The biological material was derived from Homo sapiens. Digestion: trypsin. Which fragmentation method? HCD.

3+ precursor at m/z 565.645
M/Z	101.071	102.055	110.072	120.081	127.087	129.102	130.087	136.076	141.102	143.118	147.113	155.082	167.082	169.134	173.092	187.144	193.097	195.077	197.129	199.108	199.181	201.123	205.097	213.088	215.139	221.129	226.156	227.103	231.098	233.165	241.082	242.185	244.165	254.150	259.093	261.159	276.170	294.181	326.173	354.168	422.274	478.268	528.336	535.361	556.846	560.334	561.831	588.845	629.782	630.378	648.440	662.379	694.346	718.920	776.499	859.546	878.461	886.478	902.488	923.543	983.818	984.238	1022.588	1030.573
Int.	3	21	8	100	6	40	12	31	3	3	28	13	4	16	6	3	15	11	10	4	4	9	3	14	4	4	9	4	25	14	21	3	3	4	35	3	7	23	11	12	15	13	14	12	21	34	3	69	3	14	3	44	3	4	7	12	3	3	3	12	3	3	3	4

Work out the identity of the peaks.
147.113 y(1) +K | 294.181 y(2) +F | 422.274 y(3) +K | 535.361 y(4) +L | 648.440 y(5) +I | 776.499 y(6) +Q | 923.543 y(7) +M[+15.9949] | 560.334 y(9)++ +PV | 588.845 y(10)++ +G | 662.379 y(11)++ +F | 718.920 y(12)++ +I | 259.093 b(2) +EE | 129.102 y(1)-H2O | 130.087 y(1)-NH3 | 276.170 y(2)-H2O | 859.546 y(7)-CH4SO | 528.336 y(9)-CH4SO++ | 556.846 y(10)-CH4SO++ | 630.378 y(11)-CH4SO++ | 241.082 b(2)-H2O | 354.168 b(3)-H2O | 102.055 a(1) | 231.098 a(2) | 127.087 internal-GP-CO | 155.082 internal-GP | 169.134 internal-PV-CO | 197.129 internal-PV | 205.097 internal-FG | 233.165 internal-IF-CO | 242.185 internal-LK | 254.150 internal-GPV | 261.159 internal-IF | 101.071 imm. Q | 120.081 imm. F

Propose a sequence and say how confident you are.
#1 EEIFGPVM[+15.9949]QILKFK, almost certain, 99%

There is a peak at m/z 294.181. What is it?
m/z 294.181 = y(2); the last 2 residues (FK), charge 1+.

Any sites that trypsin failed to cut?
Uncut after K12; total 1.